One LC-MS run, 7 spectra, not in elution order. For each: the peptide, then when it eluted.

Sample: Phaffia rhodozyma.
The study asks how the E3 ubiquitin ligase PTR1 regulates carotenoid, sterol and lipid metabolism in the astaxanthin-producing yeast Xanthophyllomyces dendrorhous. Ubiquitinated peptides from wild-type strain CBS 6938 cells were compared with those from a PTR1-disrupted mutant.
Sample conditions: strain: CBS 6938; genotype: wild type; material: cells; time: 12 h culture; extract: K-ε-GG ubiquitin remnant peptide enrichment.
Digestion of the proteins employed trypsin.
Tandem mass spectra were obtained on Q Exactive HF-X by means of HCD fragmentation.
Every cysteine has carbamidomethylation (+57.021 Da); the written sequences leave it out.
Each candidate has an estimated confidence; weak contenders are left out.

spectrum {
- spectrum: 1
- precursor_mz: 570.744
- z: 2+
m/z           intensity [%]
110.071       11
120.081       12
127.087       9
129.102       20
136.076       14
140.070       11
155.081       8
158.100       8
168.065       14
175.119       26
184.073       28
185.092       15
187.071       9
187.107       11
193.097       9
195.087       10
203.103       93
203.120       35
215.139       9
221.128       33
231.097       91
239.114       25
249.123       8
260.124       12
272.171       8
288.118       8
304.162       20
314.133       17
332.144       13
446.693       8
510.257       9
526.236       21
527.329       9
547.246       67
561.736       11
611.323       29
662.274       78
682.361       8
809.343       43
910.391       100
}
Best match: TETFN[Deamidated]GGEER
Certainty: 99%
Matched peaks: {"imm(F)": 120.081, "y1": 175.119, "internal GE": 187.071, "a2": 203.103, "internal TF-CO": 221.128, "b2": 231.097, "internal TF": 249.123, "y2": 304.162, "b3-H2O": 314.133, "b3": 332.144, "y8-H2O^2+": 446.693, "y5": 547.246, "precursor-H2O^2+": 561.736, "y6": 662.274, "y7": 809.343, "y8": 910.391}
Eluted at 22.3 min

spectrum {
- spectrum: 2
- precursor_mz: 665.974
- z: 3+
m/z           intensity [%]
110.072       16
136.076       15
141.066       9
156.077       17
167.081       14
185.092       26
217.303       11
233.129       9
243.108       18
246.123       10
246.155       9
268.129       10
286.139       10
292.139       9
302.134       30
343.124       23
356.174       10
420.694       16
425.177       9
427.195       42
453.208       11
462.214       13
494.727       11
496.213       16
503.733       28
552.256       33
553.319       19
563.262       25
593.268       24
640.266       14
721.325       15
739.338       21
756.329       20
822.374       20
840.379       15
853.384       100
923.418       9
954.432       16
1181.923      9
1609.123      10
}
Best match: DATHAGSVTTTTPYGPHPAD
Certainty: 99%
Matched peaks: {"imm(H)": 110.072, "imm(Y)": 136.076, "internal GPH": 292.139, "y3": 302.134, "b9^2+": 420.694, "b4": 425.177, "y8^2+": 427.195, "b10-H2O^2+": 462.214, "b5": 496.213, "internal PYGPH": 552.256, "b12-H2O^2+": 563.262, "y6": 593.268, "b7": 640.266, "b8-H2O": 721.325, "b8": 739.338, "y7": 756.329, "b9-H2O": 822.374, "b9": 840.379, "y8": 853.384, "b10-H2O": 923.418, "y9": 954.432}
Eluted at 42.6 min

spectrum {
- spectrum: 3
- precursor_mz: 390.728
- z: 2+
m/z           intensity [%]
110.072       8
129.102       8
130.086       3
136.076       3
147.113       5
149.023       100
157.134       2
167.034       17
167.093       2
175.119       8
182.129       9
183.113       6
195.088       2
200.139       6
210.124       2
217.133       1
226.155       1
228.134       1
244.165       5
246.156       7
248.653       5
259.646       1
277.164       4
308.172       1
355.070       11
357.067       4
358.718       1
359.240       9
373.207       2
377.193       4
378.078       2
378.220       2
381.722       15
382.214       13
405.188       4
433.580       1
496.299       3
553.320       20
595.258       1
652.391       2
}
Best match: QVGHLAR
Certainty: 99%
Matched peaks: {"imm(H)": 110.072, "y1": 175.119, "a2": 200.139, "b2-H2O": 210.124, "b2": 228.134, "y2": 246.156, "y4^2+": 248.653, "y5^2+": 277.164, "internal GHL": 308.172, "y3": 359.240, "precursor-H2O^2+": 381.722, "precursor-NH3^2+": 382.214, "b4-NH3": 405.188, "y4": 496.299, "y5": 553.320, "y6": 652.391}
Eluted at 8.7 min

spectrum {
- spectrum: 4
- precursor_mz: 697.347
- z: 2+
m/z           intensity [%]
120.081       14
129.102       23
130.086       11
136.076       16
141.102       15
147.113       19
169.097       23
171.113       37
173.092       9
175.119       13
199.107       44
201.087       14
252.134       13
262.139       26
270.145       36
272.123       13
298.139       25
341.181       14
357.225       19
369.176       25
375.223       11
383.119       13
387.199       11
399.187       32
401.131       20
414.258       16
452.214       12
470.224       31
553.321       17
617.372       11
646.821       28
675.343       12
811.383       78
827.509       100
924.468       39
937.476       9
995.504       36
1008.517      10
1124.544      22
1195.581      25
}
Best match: TPAEAIN[Deamidated]GTYIDK
Certainty: 90%
Matched peaks: {"y1-H2O": 129.102, "y1-NH3": 130.086, "imm(Y)": 136.076, "internal PA-CO": 141.102, "y1": 147.113, "internal PA": 169.097, "a2": 171.113, "internal AE-CO": 173.092, "b2": 199.107, "internal AE": 201.087, "b3-H2O": 252.134, "y2": 262.139, "b3": 270.145, "internal AEA": 272.123, "internal PAE": 298.139, "internal PAEA": 369.176, "y3": 375.223, "b4": 399.187, "b5-H2O": 452.214, "b5": 470.224, "y12^2+": 646.821, "y7": 811.383, "y8": 924.468, "y9": 995.504, "y10": 1124.544, "y11": 1195.581}
Eluted at 51.1 min

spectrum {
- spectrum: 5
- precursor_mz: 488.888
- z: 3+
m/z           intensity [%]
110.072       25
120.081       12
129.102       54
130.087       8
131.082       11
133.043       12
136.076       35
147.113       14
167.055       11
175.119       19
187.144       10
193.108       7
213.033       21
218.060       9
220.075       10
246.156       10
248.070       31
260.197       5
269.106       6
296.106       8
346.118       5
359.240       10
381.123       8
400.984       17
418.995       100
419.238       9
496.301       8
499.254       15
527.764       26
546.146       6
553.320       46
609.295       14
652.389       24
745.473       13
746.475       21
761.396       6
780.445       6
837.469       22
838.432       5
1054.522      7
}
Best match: SCYGCGQVGHLAR
Certainty: 99%
Matched peaks: {"imm(H)": 110.072, "imm(C(cam))": 133.043, "imm(Y)": 136.076, "y1": 175.119, "internal GC": 218.060, "a2": 220.075, "y2": 246.156, "b2": 248.070, "internal CGQ": 346.118, "y3": 359.240, "internal CYG": 381.123, "y8^2+": 419.238, "y4": 496.301, "y9^2+": 499.254, "y10^2+": 527.764, "y5": 553.320, "y11^2+": 609.295, "y6": 652.389, "y7": 780.445, "y8": 837.469, "y10": 1054.522}
Eluted at 32.7 min

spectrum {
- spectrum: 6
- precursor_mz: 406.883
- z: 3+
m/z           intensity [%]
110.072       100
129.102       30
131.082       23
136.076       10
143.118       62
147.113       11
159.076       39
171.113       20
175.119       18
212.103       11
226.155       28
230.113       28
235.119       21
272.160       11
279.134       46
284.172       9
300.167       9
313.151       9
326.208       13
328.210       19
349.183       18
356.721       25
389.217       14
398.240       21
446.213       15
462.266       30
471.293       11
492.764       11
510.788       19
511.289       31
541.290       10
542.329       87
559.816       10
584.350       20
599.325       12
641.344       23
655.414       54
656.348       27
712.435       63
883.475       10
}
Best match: HPTNIGHLSSR
Certainty: 99%
Matched peaks: {"imm(H)": 110.072, "y1": 175.119, "b2": 235.119, "y5^2+": 300.167, "internal PTN": 313.151, "y3": 349.183, "y4": 462.266, "y9^2+": 492.764, "y10^2+": 541.290, "y5": 599.325, "y6": 656.348, "y8": 883.475}
Eluted at 14.0 min

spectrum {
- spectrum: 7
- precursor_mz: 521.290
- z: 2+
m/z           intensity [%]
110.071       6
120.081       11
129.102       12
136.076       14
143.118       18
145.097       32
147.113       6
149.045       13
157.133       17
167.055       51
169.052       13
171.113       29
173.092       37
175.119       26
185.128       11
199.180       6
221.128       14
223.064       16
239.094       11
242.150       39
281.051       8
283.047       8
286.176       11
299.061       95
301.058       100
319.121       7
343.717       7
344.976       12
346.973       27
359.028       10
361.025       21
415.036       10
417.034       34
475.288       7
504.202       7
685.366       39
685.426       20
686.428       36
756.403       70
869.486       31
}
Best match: TAIAYYLAR
Certainty: 98%
Matched peaks: {"imm(Y)": 136.076, "a2": 145.097, "b2": 173.092, "y1": 175.119, "b3": 286.176, "y5": 685.366, "y6": 756.403, "y7": 869.486}
Eluted at 69.0 min